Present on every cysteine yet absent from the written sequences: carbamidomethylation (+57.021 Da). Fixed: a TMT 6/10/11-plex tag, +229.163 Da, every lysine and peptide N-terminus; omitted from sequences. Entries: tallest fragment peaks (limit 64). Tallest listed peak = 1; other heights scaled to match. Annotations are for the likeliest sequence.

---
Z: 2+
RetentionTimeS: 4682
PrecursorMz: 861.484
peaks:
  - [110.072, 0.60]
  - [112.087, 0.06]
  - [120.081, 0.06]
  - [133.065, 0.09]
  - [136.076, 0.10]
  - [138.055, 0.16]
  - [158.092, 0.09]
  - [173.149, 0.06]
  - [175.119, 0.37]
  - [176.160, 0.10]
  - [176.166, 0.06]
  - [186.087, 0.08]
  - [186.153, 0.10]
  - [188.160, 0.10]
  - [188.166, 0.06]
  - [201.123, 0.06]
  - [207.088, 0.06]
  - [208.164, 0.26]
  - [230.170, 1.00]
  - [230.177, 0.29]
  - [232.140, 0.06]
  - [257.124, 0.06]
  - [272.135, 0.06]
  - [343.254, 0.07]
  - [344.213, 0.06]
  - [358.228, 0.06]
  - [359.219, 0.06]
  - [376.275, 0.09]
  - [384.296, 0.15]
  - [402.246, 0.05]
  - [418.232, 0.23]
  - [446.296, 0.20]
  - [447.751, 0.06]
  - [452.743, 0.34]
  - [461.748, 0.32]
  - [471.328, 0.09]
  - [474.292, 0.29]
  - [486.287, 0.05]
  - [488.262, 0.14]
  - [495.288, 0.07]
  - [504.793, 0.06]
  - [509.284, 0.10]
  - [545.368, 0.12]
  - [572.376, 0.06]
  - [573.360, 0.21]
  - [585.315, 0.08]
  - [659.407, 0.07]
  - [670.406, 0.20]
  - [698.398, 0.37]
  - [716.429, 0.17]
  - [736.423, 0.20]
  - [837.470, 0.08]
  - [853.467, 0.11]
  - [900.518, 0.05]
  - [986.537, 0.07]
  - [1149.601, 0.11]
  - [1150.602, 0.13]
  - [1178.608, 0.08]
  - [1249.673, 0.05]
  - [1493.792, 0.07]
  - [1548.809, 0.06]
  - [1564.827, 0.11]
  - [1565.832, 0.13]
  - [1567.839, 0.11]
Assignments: 175.119: y1, 402.246: y3, 986.537: y9, 1149.601: y10, 474.292: b2, 573.360: b3, 736.423: b4, 837.470: b5, 1150.602: b8, 158.092: y1-NH3, 272.135: y2-NH3, 446.296: a2, 545.368: a3, 257.124: internal GQA, 112.087: Imm-R-NH3, 120.081: Imm-F, 136.076: Imm-Y, 230.170: tag ion
Ranked matches:
1. PFVYTQGQAVLNR | almost certain, 99%
Elemental formula: C76[13C]4H125N20[15N]O21 | Explained intensity: 36% | Backbone bonds with an ion: 7 of 12 | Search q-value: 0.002 | Organism: Homo sapiens | Measured neutral mass: 1720.953 Da | Residues whose order the peaks leave open: P1-F2, Q6-Q8, A9-V10, L11-N12

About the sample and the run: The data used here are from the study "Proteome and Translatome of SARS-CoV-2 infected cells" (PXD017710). Taxonomy: Homo sapiens. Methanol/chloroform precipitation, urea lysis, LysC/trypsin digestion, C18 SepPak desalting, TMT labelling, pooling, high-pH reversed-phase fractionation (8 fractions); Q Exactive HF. Recorded for this sample: run type: fraction series; material: cells; fraction: 7. Protein cleavage by trypsin. Fragment spectra were generated by HCD and measured on Q Exactive HF.